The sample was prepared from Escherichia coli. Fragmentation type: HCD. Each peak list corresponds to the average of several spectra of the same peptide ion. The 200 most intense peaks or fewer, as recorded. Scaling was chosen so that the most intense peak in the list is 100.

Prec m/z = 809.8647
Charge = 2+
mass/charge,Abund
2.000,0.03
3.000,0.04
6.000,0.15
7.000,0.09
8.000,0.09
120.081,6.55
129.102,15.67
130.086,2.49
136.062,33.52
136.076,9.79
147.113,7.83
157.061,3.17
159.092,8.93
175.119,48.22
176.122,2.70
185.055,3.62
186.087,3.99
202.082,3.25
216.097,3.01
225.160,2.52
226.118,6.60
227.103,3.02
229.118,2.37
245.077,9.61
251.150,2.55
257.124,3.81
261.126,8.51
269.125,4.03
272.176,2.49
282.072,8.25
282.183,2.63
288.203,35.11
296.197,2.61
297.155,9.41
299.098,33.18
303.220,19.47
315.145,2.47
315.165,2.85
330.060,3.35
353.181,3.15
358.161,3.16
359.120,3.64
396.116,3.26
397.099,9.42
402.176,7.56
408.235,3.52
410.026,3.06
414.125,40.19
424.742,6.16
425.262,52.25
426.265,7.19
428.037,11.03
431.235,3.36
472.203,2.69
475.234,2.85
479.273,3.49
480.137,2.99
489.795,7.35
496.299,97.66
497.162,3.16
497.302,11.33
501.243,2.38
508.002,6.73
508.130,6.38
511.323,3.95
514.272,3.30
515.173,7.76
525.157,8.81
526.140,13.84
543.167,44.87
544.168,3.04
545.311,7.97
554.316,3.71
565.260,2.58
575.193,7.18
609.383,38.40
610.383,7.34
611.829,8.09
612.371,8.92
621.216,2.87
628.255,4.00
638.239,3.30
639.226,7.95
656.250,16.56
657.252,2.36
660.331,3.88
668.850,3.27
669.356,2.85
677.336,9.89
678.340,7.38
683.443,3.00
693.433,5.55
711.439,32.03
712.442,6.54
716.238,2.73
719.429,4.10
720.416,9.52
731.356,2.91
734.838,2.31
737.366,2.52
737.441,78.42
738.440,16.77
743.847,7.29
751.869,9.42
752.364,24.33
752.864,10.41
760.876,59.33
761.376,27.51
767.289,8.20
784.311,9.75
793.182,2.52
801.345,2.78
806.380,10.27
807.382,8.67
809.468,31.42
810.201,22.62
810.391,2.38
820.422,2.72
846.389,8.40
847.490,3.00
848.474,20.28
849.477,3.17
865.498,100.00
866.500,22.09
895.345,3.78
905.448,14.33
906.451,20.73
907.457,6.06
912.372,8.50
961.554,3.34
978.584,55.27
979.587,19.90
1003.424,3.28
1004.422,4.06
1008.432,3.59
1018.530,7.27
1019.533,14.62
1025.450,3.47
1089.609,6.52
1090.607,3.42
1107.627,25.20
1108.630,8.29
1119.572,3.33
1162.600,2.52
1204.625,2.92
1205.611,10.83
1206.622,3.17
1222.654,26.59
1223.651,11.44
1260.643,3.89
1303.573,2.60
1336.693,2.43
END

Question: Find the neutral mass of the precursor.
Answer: A neutral mass of 1617.715 Da follows from (m/z − 1.00728) × 2.

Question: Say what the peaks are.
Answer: 175.119 is y1; 176.122 is y1+i; 185.055 is b2-H3PO4; 245.077 is int(DE); 251.150 is int(HL); 257.124 is int(QQ); 288.203 is y2; 299.098 is b3-H3PO4; 358.161 is int(DEL); 359.120 is int(NDE); 408.235 is y3-NH3; 414.125 is b4-H3PO4; 424.742 is y7-NH3^2; 425.262 is y3; 426.265 is y3+i; 472.203 is int(NDEL); 479.273 is y4-NH3; 489.795 is y8^2; 496.299 is y4; 497.302 is y4+i; 543.167 is b5-H3PO4; 544.168 is b5-H3PO4+i; 545.311 is y9-H2O^2; 554.316 is y9^2; 609.383 is y5; 610.383 is y5+i; 611.829 is y10^2; 656.250 is b6-H3PO4; 657.252 is b6-H3PO4+i; 668.850 is y11^2; 669.356 is y11^2+i; 720.416 is y6-NH3; 737.441 is y6; 738.440 is y6+i; 760.876 is precursor-H3PO4^2; 761.376 is precursor-H3PO4^2+i; 784.311 is b7-H3PO4; 801.345 is precursor-NH3^2; 848.474 is y7-NH3; 849.477 is y7-NH3+i; 865.498 is y7; 866.500 is y7+i; 912.372 is b8-H3PO4; 961.554 is y8-NH3; 978.584 is y8; 979.587 is y8+i; 1025.450 is b9-H3PO4; 1089.609 is y9-H2O; 1090.607 is y9-H2O+i; 1107.627 is y9; 1108.630 is y9+i; 1222.654 is y10; 1223.651 is y10+i; 1336.693 is y11

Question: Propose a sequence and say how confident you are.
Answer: S(ph)DNDELQQIAHLR [0.99]